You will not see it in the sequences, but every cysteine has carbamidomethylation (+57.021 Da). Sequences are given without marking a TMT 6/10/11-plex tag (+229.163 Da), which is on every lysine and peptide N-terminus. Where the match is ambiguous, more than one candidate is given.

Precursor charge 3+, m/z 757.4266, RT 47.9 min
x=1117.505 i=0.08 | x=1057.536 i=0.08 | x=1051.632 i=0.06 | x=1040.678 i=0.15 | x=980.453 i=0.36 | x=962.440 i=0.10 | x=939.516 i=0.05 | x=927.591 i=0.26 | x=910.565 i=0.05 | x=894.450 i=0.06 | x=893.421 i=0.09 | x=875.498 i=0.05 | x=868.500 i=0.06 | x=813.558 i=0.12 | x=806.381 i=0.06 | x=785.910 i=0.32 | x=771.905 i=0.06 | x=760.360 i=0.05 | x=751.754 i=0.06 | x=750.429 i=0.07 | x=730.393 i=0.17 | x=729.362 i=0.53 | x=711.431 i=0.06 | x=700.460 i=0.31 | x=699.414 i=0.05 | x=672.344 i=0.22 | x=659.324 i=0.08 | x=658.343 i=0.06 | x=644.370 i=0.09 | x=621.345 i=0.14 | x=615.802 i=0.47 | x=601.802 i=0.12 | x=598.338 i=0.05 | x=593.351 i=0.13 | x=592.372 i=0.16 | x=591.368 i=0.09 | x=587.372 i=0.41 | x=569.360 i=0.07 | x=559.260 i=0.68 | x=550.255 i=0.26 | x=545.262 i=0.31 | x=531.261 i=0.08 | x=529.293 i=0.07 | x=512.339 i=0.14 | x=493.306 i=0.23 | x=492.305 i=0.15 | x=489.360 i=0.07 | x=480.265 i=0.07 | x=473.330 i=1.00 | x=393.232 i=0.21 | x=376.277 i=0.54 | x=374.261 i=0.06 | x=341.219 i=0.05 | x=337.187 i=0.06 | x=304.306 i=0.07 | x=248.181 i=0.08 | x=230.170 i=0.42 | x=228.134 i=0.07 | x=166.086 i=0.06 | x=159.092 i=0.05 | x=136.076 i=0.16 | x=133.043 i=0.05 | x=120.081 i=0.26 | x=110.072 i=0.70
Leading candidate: EGDQFSSHLINLLNPK
P(correct): 99%
Error: +4.7 ppm
Intensity explained: 68%
Bonds covered: 13 of 15
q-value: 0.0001
From protein: Phospholipase A-2-activating protein (Plaa, P54319)
Explained peaks:
Imm-H: 110.072
Imm-F: 120.081
int. IN: 228.134
intact tag: 230.170
int. LIN: 341.219
y1: 376.277
y2: 473.330
b3: 531.261
b8-H2O 2+: 550.255
b8 2+: 559.260
y3-H2O: 569.360
y3: 587.372
b9 2+: 615.802
b4: 659.324
b10 2+: 672.344
y4: 700.460
b11 2+: 729.362
precursor-NH3 3+: 751.754
b12 2+: 785.910
b5: 806.381
b6: 893.421
y6-NH3: 910.565
y6: 927.591
b7-H2O: 962.440
b7: 980.453
y7: 1040.678
b8: 1117.505

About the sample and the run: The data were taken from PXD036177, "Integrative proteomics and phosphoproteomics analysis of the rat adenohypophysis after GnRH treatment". Species of origin: Rattus norvegicus. Adenohypophysis lysed in 8 M urea, reduced, alkylated, trypsin digested, TMT labelled, high-pH reverse-phase fractionated, IMAC phosphopeptide enrichment; EASY-nLC 1200 nanoLC coupled to Q Exactive HF-X, DDA, MaxQuant. Experimental condition: material: adenohypophysis; multiplexed conditions: negative control and GnRH (gonadorelin) treated. Proteolysis: trypsin. Spectra were acquired by HCD fragmentation.